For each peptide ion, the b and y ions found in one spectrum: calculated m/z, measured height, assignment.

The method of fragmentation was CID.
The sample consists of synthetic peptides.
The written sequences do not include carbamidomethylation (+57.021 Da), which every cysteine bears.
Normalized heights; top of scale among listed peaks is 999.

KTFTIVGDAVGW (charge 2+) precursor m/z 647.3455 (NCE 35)
(205.10,130) y1|(262.12,519) y2|(361.19,110) y3|(377.22,30) b3|(432.22,60) y4|(467.26,10) b9^2|(478.27,50) b4|(516.79,20) b10^2|(545.30,30) b11^2|(547.25,40) y5|
(591.35,509) b5|(604.27,629) y6|(690.42,829) b6|(703.34,509) y7|(747.44,40) b7|(816.43,80) y8|(862.47,100) b8|(917.47,50) y9|(933.50,220) b9|(1032.57,999) b10|
(1064.54,10) y10|(1089.59,320) b11

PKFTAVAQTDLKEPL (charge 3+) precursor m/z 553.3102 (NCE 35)
(226.15,50) b2|(229.15,190) y2|(300.19,10) y5^2|(322.69,50) b6^2|(358.20,50) y3|(373.22,20) b3|(408.23,100) y7^2|(422.24,90) b8^2|(472.26,200) y8^2|(474.27,70) b4|
(486.29,160) y4|(507.78,140) y9^2|(530.28,330) b10^2|(545.31,150) b5|(586.82,60) b11^2|(592.83,40) y11^2|(599.38,170) y5|(643.35,80) y12^2|(644.38,240) b6|(650.87,160) b12^2|
(714.40,360) y6|(715.41,999) b7|(716.89,340) y13^2|(763.91,889) b14^2|(780.94,40) y14^2|(815.45,200) y7|(843.47,50) b8|(943.51,30) y8|(944.52,10) b9

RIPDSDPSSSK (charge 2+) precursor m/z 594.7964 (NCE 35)
(234.14,10) y2|(270.19,10) b2|(321.18,20) y3|(482.27,150) b4|(505.26,849) y5|(521.74,20) b10^2|(684.33,999) b6|(707.32,90) y7|(868.42,10) b8|(919.40,20) y9|
(955.45,20) b9|(1042.48,20) b10

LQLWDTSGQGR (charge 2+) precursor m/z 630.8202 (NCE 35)
(232.14,60) y2|(242.15,440) b2|(355.23,230) b3|(360.20,40) y3|(417.22,140) y4|(504.25,120) y5|(510.25,80) y9^2|(541.31,150) b4|(574.28,70) y10^2|(605.30,200) y6|
(656.34,100) b5|(720.33,440) y7|(757.39,60) b6|(844.42,60) b7|(901.44,30) b8|(906.41,669) y8|(1019.49,999) y9|(1029.50,70) b9|(1086.52,10) b10